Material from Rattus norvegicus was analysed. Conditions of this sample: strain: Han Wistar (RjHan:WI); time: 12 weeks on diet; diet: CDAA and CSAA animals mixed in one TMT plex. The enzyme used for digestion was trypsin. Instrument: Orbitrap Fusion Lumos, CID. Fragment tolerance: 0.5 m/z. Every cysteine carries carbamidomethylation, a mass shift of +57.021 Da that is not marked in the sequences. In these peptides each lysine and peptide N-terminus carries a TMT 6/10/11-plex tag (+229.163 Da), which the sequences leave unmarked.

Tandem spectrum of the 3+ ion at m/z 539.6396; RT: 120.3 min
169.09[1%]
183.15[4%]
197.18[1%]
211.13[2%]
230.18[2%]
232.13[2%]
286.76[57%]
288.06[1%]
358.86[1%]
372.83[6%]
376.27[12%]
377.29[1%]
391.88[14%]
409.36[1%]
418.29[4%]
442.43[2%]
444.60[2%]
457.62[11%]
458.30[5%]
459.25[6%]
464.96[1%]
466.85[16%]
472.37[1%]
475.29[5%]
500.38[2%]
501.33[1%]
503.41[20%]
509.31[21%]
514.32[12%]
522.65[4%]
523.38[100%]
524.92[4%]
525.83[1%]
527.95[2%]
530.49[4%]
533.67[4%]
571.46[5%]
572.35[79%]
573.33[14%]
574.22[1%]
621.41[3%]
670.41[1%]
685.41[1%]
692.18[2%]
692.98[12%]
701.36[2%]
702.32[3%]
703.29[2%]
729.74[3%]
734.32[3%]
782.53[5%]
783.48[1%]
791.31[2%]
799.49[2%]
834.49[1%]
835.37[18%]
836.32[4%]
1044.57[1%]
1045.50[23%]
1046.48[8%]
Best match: DQTCTPIPVK (99%)
Precursor error: -2.4 ppm; Protein: Dihydropyrimidinase (Dpys, Q63150); Position in protein: 480-489; Protein's organism: Rattus norvegicus; Precursor neutral mass: 1615.897 Da; Order not fixed by the main ion series: D1-C4
Peak identities:
286.76,y3 2+
376.27,y1
377.29,y1 isotope
391.88,y5 2+
418.29,b5 2+
457.62,b6-H2O 2+
466.85,b6 2+
475.29,y2
514.32,b7-H2O 2+
523.38,b7 2+
533.67,p-H2O 3+
572.35,y3
573.33,y3 isotope
621.41,b9 2+
734.32,b4
782.53,y5
783.48,y5 isotope
835.37,b5
836.32,b5 isotope
1045.50,b7
1046.48,b7 isotope